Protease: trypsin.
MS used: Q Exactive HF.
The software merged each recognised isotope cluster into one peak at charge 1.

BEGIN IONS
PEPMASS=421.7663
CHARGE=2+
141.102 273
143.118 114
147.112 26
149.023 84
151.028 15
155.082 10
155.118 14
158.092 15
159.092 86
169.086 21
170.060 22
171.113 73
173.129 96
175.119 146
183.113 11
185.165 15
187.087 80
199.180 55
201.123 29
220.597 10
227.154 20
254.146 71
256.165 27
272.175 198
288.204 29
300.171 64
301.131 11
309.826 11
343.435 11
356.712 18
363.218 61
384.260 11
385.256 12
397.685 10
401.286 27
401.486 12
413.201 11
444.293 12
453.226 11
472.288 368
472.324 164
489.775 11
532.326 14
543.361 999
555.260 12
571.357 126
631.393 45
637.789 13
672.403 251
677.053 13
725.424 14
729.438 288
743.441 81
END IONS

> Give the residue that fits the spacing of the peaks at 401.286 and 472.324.
The spacing of 71.038 matches alanine (A), whose residue mass is 71.037.

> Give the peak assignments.
- y1 +R, 175.119
- y2 +L, 288.204
- y3 +L, 401.286
- y4 +A, 472.324
- y5 +A, 543.361
- y6 +W, 729.438
- b2 +LW, 300.171
- y1-17, 158.092
- y3-17, 384.260
- y6-17(2+), 356.712
- a2, 272.175
- int(AAL), 256.165
- immonium W, 159.092

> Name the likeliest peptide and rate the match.
LWAALLR - very high